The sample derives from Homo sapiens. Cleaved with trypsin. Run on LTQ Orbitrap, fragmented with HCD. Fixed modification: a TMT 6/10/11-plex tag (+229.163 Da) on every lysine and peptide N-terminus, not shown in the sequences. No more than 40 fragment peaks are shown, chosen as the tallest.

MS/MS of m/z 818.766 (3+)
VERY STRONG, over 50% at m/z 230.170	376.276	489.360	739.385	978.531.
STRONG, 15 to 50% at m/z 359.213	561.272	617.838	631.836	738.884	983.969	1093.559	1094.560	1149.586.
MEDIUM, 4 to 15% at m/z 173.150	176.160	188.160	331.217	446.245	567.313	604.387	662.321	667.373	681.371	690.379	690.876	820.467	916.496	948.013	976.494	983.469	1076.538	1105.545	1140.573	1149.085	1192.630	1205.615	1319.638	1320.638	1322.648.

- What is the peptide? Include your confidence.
  ESDTKNEVN(+0.98)GTSEDIK
Confidence: 99%

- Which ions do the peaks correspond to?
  {"376.276": "y(1) +K", "489.360": "y(2) +I", "604.387": "y(3) +D", "820.467": "y(5) +SE", "978.531": "y(7) +GT", "1093.559": "y(8) +N(+0.98)", "1192.630": "y(9) +V", "359.213": "b(1) +E", "446.245": "b(2) +S", "561.272": "b(3) +D", "662.321": "b(4) +T", "567.313": "b(6)^2 +KN", "631.836": "b(7)^2 +E", "681.371": "b(8)^2 +V", "738.884": "b(9)^2 +N(+0.98)", "983.469": "b(14)^2", "1076.538": "y(8)-NH3", "331.217": "a(1)", "230.170": "tag ion", "739.385": "b(9)^2 iso1", "1094.560": "y(8) iso1"}

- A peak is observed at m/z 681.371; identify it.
  What appears at m/z 681.371 is b(8)^2, namely the first 8 residues (ESDTKNEV), charge 2+.